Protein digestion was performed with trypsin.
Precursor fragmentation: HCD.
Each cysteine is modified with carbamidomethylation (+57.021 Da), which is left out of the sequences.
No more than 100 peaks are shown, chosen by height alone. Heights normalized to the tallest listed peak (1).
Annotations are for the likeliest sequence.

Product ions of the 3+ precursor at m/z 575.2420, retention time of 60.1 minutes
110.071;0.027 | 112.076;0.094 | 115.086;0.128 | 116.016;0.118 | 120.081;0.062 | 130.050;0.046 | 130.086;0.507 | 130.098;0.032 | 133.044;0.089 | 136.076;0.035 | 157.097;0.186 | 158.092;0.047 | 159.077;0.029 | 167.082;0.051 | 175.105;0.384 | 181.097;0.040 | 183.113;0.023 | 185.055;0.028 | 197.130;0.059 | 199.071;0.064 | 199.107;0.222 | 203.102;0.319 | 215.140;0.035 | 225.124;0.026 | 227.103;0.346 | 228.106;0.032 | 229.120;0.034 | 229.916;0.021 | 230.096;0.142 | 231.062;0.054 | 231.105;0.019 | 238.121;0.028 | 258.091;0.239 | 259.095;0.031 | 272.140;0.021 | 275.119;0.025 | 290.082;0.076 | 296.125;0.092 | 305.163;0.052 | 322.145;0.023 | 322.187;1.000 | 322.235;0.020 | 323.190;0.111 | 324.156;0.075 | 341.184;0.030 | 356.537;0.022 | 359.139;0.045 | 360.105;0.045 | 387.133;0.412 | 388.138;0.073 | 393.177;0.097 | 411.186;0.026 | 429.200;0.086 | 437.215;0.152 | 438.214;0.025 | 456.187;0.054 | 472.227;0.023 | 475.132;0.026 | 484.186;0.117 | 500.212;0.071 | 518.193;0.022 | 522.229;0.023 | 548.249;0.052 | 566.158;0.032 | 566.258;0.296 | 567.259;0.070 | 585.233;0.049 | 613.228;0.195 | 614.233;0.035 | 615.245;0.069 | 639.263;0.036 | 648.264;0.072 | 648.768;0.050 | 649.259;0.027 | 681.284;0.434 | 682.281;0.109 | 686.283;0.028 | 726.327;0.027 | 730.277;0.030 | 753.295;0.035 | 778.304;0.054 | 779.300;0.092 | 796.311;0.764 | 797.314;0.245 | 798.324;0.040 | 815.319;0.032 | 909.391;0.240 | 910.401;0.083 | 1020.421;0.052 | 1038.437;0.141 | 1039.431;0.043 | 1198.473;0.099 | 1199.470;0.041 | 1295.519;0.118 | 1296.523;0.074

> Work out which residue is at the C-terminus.
R, arginine.

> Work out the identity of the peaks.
[(322.187, "y2"), (437.215, "y3"), (566.258, "y4"), (681.284, "y5"), (796.311, "y6"), (909.391, "y7"), (1038.437, "y8"), (1198.473, "y9"), (1295.519, "y10"), (648.264, "y10^2+"), (203.102, "b2"), (429.200, "b4"), (686.283, "b6"), (815.319, "b7"), (158.092, "y1-NH3"), (305.163, "y2-NH3"), (548.249, "y4-H2O"), (275.119, "y4-NH3^2+"), (778.304, "y6-H2O"), (1020.421, "y8-H2O"), (639.263, "y10-H2O^2+"), (411.186, "b4-H2O"), (175.105, "a2"), (181.097, "TP-H2O internal"), (199.107, "TP internal"), (227.103, "PE internal"), (229.120, "LD internal"), (230.096, "PC-CO internal"), (231.062, "DD internal"), (258.091, "PC internal"), (290.082, "CE internal"), (324.156, "PEP internal"), (360.105, "DDE internal"), (387.133, "EPC internal"), (475.132, "DDED internal"), (484.186, "PEPC internal"), (518.193, "CELD internal"), (613.228, "PEPCE internal"), (615.245, "PCELD internal"), (120.081, "immonium F"), (133.044, "immonium C(cam)"), (228.106, "PE internal iso1"), (259.095, "PC internal iso1"), (323.190, "y2 iso1"), (388.138, "EPC internal iso1"), (438.214, "y3 iso1"), (567.259, "y4 iso1"), (614.233, "PEPCE internal iso1"), (648.768, "y10^2+ iso1"), (797.314, "y6 iso1"), (798.324, "y6 iso2"), (910.401, "y7 iso1"), (1199.470, "y9 iso1"), (1296.523, "y10 iso1")]

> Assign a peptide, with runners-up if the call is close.
#1 TTPEPCELDDEDFR	very strong

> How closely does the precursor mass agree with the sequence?
The expected m/z is 575.2420, making the error -0.1 ppm.